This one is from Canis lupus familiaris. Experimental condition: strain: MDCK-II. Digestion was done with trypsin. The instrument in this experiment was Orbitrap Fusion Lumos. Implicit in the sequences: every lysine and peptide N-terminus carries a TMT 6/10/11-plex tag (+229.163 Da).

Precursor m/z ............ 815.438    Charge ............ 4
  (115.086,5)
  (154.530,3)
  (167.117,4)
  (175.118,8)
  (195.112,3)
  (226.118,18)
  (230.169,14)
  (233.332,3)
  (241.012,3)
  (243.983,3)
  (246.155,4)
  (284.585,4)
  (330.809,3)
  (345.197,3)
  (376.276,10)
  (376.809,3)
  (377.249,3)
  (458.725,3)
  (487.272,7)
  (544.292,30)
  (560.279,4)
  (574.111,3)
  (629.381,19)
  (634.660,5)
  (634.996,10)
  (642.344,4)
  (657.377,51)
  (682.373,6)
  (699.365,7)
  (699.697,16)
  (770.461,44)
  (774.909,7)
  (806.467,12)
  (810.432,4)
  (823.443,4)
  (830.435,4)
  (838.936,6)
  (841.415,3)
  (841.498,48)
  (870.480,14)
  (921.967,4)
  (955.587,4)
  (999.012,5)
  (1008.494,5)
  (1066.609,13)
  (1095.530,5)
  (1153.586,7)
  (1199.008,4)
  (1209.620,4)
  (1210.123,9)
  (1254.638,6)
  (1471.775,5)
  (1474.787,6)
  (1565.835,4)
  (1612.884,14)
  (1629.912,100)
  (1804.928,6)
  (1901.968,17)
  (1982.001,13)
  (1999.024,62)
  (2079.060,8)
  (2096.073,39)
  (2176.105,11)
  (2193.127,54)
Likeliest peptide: GAEGILAPQPPPPQQQHQERPGAAAIGSAR
Certainty: 99%
PTMs: only the fixed ones
Chemical formula: C138[13C]4H229N44[15N]O43
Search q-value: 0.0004
Order not fixed by the main ion series: G1-E3, P8-Q9, Q16-H17, Q18-R20, P21-S28
Annotated peaks: 1999.02 y19, 2193.13 y21, 657.38 b5, 841.50 b7, 770.46 b6, 2096.07 y20, 544.29 b4, 629.38 a5, 226.12 internal-PQ, 1901.97 y18, 699.70 y20 3+ isotope, 230.17 intact tag, 870.48 y10, 1066.61 b9, 1982.00 y19-NH3, 2176.11 y21-NH3, 635.00 y18 3+ isotope, 1210.12 y23 2+ isotope, 175.12 y1, 2079.06 y20-NH3, 699.37 y20 3+, 487.27 b3, 774.91 y15 2+, 1804.93 y17, 838.94 y16 2+, 634.66 y18 3+, 830.44 y24 3+, 167.12 internal-PP-CO, 642.34 y13 2+, 246.16 y2, 1209.62 y23 2+, 195.11 internal-PP